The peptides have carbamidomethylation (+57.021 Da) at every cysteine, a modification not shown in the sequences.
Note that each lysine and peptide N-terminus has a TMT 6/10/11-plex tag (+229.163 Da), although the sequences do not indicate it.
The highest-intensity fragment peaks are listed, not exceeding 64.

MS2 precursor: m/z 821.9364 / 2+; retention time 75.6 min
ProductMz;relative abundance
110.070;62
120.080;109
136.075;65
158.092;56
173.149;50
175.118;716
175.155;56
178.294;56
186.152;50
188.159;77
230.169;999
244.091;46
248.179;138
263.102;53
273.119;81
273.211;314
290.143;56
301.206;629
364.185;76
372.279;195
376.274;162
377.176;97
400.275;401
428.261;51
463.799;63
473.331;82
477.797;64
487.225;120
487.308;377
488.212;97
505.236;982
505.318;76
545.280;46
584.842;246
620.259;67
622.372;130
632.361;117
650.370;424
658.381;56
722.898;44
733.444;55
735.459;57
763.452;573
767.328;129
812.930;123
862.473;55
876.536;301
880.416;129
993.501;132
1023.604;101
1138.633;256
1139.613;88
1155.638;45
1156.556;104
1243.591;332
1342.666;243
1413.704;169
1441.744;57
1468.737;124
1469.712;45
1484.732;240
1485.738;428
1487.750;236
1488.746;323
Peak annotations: 230.169 = tag ion, 505.236 = y4, 175.118 = y1, 301.206 = b1, 763.452 = b5, 650.370 = b4, 400.275 = b2, 487.308 = b3, 1243.591 = y10, 273.211 = a1, 876.536 = b6, 1138.633 = b8, 1342.666 = y11, 372.279 = a2, 993.501 = y8, 622.372 = a4, 880.416 = y7, 767.328 = y6, 1468.737 = b11, 812.930 = parent-H2O^2, 487.225 = y4-H2O, 632.361 = b4-H2O, 120.080 = imm. F, 1156.556 = y9, 1023.604 = b7, 377.176 = y3, 488.212 = y4-NH3, 273.119 = y2-NH3, 364.185 = internal SYL, 620.259 = y5, 136.075 = imm. Y, 735.459 = a5, 158.092 = y1-NH3, 290.143 = y2, 263.102 = internal FD, 244.091 = internal DQ
Rank 1: AVSYLLFDQSDR 99%
Calculated monoisotopic mass: 1641.8565 Da
Mass error: +1.0 ppm
Share of listed intensity explained: 74%
Bond coverage: 11 of 11
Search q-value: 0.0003
Taxon: Mus musculus
Measured neutral mass: 1641.858 Da
Order taken from the database: none

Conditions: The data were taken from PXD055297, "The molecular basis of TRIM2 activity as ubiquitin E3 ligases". Species in the dataset: Homo sapiens and Mus musculus. Recorded for this sample: method: TMT isobaric labelling, high pH reversed-phase fractionation, nanoLC-MS/MS DDA; fraction: fraction 3. Cleavage enzyme: trypsin. Fragment ions were generated by HCD.